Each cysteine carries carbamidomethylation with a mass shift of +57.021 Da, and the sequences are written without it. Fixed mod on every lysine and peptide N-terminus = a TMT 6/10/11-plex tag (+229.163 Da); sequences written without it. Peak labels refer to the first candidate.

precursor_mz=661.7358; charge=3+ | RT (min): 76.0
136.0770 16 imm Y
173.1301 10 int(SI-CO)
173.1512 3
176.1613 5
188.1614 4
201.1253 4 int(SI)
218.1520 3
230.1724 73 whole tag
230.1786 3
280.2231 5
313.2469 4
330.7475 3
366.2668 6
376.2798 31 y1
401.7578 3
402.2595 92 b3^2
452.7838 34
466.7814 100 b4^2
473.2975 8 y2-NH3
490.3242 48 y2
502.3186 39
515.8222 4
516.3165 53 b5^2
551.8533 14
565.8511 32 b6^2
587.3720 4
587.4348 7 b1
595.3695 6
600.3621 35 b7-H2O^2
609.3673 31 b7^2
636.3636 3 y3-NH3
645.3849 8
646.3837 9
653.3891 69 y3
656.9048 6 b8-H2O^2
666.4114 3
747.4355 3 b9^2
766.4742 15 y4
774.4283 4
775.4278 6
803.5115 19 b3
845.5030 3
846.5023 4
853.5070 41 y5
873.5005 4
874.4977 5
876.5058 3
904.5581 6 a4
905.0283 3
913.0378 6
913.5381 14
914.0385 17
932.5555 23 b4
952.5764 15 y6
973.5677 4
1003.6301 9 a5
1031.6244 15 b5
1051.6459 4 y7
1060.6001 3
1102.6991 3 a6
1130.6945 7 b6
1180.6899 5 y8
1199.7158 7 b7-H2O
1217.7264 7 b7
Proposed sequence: KTDEVVSIYNK, probability 99%
Calculated monoisotopic mass: 1982.1657 Da
Precursor error: +10.0 ppm
Explained intensity: 77%
Protein: Type I-B CRISPR-associated protein Cas8b/Csh1 (Dhaf_3939, B8FSG5)
Location: 242-252
Species: Desulfitobacterium hafniense
Residues the ladder does not order: T2-D3

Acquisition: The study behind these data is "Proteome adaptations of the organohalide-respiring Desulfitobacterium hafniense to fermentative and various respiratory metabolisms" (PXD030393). In terms of species, the sample is from Desulfitobacterium hafniense DCB-2. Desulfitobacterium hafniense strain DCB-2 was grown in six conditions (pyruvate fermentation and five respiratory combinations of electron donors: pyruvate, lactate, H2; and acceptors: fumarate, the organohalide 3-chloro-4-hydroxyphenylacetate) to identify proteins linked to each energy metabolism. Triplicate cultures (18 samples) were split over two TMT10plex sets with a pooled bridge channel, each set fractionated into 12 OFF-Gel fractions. Digestion of the proteins employed trypsin. The mass spectrometer used was Orbitrap Fusion Lumos, with HCD as the fragmentation method.